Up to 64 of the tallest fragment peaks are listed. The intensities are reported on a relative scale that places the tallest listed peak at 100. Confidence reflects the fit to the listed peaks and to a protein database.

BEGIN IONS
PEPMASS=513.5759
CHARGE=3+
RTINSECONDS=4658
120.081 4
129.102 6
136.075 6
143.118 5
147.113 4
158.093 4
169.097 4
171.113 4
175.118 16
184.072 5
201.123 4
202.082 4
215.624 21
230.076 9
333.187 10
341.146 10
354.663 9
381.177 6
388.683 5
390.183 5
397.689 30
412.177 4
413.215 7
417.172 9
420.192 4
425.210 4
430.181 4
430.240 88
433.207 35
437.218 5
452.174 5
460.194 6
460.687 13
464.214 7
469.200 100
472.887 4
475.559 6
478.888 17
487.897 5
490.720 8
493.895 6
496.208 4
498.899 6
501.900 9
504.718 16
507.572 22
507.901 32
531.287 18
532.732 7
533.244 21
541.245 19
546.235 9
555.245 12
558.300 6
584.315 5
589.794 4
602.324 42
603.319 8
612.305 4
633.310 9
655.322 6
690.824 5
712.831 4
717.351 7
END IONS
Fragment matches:
y1-NH3	158.093
y1	175.118
a2	202.082
y4++	215.624
b2	230.076
y3	333.187
b4-H2O	412.177
y4-NH3	413.215
y4	430.240
y13+++	437.218
y14+++	475.559
p-H2O+++	507.572
p-NH3+++	507.901
y5	531.287
y6-H2O	584.315
y6	602.324
y13++	655.322
y14++	712.831
Peptide: NDSLAGIIDATPASR and a calcium ion in place of two protons (+37.947 Da), position not fixed by the fragments (90%)
Observed mass: 1537.706 Da

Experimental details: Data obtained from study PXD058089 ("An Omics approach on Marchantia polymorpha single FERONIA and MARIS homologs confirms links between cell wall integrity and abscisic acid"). The sample originates from Marchantia polymorpha. Conditions of this sample: run type: fraction series; material: thallus with rhizoids; pooled conditions: Tak-1, Tak-2, Mpfer-1, Mpmri-1; extract: strong cation exchange fractionation; fraction: SCX fraction 5. The enzyme used for digestion was trypsin. Fragmentation was carried out by HCD, with Q Exactive Plus as the instrument.